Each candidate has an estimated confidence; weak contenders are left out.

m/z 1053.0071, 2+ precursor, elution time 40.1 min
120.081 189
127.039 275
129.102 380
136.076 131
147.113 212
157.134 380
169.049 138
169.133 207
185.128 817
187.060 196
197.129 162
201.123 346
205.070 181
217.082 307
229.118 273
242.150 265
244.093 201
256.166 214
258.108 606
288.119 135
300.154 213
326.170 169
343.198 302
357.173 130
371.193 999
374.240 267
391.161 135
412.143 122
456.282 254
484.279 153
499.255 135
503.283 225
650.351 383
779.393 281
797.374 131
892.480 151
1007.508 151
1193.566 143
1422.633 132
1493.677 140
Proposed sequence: LAADIQANDADDIEFENIK [99%]
Modifications: none; Precursor mass error: +1.7 ppm; Matched intensity: 76%; Cleavages seen: 14 of 18; Protein match: Cofilin (AA0117_g4037, A0A177DJS2); Order taken from the database: L1-A2, N8-D9, A10-D11, N17-I18
Peak labels: 147.113 is y1; 374.240 is y3; 503.283 is y4; 650.351 is y5; 779.393 is y6; 892.480 is y7; 1007.508 is y8; 1193.566 is y10; 1422.633 is y12; 1493.677 is y13; 185.128 is b2; 256.166 is b3; 371.193 is b4; 484.279 is b5; 129.102 is y1-H2O; 157.134 is a2; 343.198 is a4; 456.282 is a5; 201.123 is DI-CO internal; 229.118 is DI internal; 242.150 is IQ internal; 244.093 is EN internal; 258.108 is AAD internal; 300.154 is ADI internal; 391.161 is FEN internal; 120.081 is imm(F)

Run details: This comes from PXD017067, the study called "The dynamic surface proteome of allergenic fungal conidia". The sample: organism: Alternaria alternata; material: resting conidia. Proteolysis: trypsin. Data were collected on Q Exactive.